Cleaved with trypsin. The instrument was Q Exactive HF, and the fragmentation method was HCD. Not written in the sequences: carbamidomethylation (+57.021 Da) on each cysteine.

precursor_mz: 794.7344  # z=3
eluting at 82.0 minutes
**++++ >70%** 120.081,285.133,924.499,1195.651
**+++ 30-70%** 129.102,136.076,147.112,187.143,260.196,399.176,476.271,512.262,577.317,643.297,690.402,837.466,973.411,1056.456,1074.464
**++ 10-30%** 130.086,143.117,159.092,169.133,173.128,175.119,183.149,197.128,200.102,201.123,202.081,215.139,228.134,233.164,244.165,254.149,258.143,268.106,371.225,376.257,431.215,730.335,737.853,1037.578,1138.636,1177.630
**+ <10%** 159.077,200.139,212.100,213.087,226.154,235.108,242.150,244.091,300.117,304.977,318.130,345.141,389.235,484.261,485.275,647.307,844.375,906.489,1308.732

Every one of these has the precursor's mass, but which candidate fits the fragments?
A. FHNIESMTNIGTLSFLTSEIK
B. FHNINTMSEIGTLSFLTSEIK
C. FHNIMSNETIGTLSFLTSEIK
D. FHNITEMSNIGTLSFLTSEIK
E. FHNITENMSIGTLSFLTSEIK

Answer: C, FHNIMSNETIGTLSFLTSEIK. Matches (b and y ions) = 16 for A, 16 for B, 20 for C, 16 for D and 16 for E.

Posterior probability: 0.99
Peak identities: 924.499 y8, 1195.651 y11, 120.081 F immonium, 285.133 b2, 399.176 b3, 129.102 y1-H2O, 577.317 y5, 837.466 y7, 1056.456 b9-H2O, 260.196 y2, 643.297 b5, 147.112 y1, 512.262 b4, 187.143 int. TI-CO, 973.411 b8, 476.271 y4, 690.402 y6, 1074.464 b9, 1037.578 y9, 201.123 int. LS, 215.139 int. TI, 130.086 y1-NH3, 1177.630 y11-H2O, 173.128 int. LS-CO, 202.081 int. SN, 730.335 b6, 197.128 int. TI-H2O, 371.225 y3-H2O, 1138.636 y10, 431.215 int. LTSE, 228.134 int. NI, 1308.732 y12, 300.117 int. TSE-H2O, 159.077 int. GT, 345.141 int. NET, 200.139 int. NI-CO, 244.091 int. NE, 906.489 y8-H2O, 318.130 int. TSE, 389.235 y3, 844.375 b7, 235.108 int. SF